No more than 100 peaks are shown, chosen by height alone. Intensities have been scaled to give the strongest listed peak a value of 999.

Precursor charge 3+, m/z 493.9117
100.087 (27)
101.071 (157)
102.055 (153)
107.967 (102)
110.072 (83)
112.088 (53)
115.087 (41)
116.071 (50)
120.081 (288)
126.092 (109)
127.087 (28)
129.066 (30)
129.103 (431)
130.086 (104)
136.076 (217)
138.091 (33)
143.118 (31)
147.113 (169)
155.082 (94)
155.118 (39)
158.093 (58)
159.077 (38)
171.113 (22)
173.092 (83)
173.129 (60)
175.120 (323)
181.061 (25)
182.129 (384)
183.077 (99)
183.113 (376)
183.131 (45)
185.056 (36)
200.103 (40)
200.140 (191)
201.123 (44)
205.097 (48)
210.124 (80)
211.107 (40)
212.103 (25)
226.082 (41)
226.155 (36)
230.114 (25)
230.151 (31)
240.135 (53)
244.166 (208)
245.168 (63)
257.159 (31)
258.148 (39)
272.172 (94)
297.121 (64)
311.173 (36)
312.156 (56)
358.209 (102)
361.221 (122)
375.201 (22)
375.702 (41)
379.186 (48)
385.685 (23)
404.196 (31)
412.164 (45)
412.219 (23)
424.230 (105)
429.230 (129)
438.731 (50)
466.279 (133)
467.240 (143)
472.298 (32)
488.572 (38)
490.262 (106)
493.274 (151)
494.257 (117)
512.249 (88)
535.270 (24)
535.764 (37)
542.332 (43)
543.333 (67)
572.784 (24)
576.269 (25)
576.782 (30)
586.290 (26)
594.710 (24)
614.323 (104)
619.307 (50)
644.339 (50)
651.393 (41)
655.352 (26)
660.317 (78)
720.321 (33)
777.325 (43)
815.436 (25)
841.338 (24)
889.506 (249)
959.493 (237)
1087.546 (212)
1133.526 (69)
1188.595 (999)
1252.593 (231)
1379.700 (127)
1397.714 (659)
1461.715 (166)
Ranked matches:
  QVTQM[Oxidation]RTEESVR	99%
Modifications: oxidation on M5
Formula: C58H102N20O23S
Theoretical neutral mass: 1478.7147 Da
Explained intensity: 32%
Bonds covered: 7 of 11
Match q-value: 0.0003
From protein: Desmoplakin (DSP, P15924)
Protein's organism: Homo sapiens
Neutral mass: 1478.713 Da
Residues whose order the peaks leave open: Q1-V2, T3-Q4, R6-T7, S10-V11
Identified fragments: 175.120 (y1+), 361.221 (y3+), 490.262 (y4+), 619.307 (y5+), 438.731 (y7++), 512.249 (y8++), 1252.593 (y10+), 158.093 (y1-NH3+), 257.159 (y2-NH3+), 959.493 (y8-CH4SO+), 1087.546 (y9-CH4SO+), 1133.526 (y9-H2O+), 1188.595 (y10-CH4SO+), 210.124 (b2-H2O+), 211.107 (b2-NH3+), 311.173 (b3-H2O+), 312.156 (b3-NH3+), 101.071 (a1+), 200.140 (a2+), 102.055 (immonium E), 112.088 (immonium R-NH3)

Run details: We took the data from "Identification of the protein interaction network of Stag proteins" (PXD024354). The material is from Homo sapiens. Recorded for this sample: strain: HCT116 RAD21-mAID-mClover OsTIR1; material: chromatin-bound protein immunoprecipitate. The proteins underwent trypsin digestion. Instrument of acquisition: Q Exactive. Note that fragments of known charge are reported as if singly charged.